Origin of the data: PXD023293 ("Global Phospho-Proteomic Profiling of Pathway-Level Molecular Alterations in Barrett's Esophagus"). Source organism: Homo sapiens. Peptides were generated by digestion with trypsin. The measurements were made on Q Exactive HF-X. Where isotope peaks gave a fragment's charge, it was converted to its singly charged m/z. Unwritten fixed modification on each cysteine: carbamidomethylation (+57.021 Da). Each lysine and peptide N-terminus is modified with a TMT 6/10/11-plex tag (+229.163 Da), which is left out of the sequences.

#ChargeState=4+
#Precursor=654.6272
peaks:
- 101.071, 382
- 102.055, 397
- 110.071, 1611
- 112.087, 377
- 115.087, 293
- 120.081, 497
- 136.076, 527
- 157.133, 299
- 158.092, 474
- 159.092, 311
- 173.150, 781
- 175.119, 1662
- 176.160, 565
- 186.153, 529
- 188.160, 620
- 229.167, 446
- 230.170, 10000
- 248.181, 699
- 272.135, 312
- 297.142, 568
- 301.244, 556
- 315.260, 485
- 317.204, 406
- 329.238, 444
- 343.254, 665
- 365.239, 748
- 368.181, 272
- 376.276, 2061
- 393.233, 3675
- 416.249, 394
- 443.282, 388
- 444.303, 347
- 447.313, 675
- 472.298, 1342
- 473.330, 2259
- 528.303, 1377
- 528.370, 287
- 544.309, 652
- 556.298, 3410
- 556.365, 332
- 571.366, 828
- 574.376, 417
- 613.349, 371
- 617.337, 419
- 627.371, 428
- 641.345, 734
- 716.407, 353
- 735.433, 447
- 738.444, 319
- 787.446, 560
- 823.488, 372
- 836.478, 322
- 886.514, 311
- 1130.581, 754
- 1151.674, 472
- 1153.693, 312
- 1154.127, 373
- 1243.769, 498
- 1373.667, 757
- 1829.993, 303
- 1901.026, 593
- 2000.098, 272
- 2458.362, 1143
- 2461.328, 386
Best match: VNLKECFESSETKK 90%
Modifications: only the fixed ones; Calculated monoisotopic mass: 2614.4812 Da; Bonds covered: 4 of 13; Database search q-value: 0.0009; Protein match: Nesprin-2 (SYNE2, Q8WXH0); Location: 1856-1869
Fragment ions: tag ion at 230.170, y1 at 376.276, a1 at 301.244, Imm-F at 120.081, b1 at 329.238, Imm-E at 102.055, b2 at 443.282, b3 at 556.365, a3 at 528.370